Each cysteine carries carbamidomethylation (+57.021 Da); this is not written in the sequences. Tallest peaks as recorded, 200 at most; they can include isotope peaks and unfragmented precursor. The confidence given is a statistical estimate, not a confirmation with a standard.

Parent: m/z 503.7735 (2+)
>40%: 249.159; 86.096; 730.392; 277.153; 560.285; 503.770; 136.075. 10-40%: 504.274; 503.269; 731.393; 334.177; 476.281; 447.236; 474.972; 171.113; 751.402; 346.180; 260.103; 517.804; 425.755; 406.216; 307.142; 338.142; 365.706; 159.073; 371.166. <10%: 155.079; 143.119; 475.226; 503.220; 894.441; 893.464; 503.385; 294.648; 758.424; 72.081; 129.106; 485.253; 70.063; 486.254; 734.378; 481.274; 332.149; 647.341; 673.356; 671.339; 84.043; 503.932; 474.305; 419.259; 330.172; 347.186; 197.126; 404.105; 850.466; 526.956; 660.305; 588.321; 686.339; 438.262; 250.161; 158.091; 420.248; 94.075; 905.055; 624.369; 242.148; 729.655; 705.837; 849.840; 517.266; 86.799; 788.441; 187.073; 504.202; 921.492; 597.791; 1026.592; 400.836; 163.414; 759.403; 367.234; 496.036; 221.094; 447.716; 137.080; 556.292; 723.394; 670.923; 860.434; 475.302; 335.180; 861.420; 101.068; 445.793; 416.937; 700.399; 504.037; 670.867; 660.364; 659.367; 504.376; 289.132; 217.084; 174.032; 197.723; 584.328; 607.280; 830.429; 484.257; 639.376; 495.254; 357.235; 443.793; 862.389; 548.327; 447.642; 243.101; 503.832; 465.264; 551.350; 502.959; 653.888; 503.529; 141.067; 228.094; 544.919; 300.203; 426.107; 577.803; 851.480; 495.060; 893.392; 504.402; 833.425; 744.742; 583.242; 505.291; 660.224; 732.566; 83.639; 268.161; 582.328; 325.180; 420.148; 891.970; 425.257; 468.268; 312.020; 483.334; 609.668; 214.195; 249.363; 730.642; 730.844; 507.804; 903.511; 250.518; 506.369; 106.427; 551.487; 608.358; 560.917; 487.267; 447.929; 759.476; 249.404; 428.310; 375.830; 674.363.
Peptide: LYGLGPVCK
Conf.: 98%
Molecular formula: C46H75N11O12S | Calculated mass: 1005.5317 Da | Precursor mass error: +0.7 ppm | Intensity explained: 54% | Backbone bonds with an ion: 7 of 8 | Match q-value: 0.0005 | Neutral mass: 1005.532 Da | Order not fixed by the main ion series: G5-P6
Annotated peaks: imm. P = 70.063, imm. V = 72.081, imm. L/I = 86.096, imm. Y = 136.075, internal GL-CO = 143.119, internal GL = 171.113, internal YG = 221.094, a(2) = 249.159, a(2) iso1 = 250.161, b(2) = 277.153, y(2)-H2O = 289.132, y(2) = 307.142, b(3) = 334.177, b(3) iso1 = 335.180, y(7)^2 = 365.706, internal LGPV = 367.234, y(3) = 406.216, y(8)^2 = 447.236, y(4)-H2O = 485.253, p-NH3^2 = 495.254, p^2 = 503.770, y(5) = 560.285, b(7) = 700.399, y(7) = 730.392, y(7) iso1 = 731.393, b(8) = 860.434, y(8) = 893.464

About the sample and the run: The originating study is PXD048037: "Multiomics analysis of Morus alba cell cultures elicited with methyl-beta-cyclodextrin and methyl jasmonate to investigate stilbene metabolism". Biological source: Morus alba. Experimental condition: material: suspension culture cells; extract: total protein, phenol extraction, tryptic digest; treatment: control (unelicited); time: 24 h. The enzyme used for digestion was trypsin. The instrument was 6550 iFunnel Q-TOF LC/MS, and the fragmentation method was CID.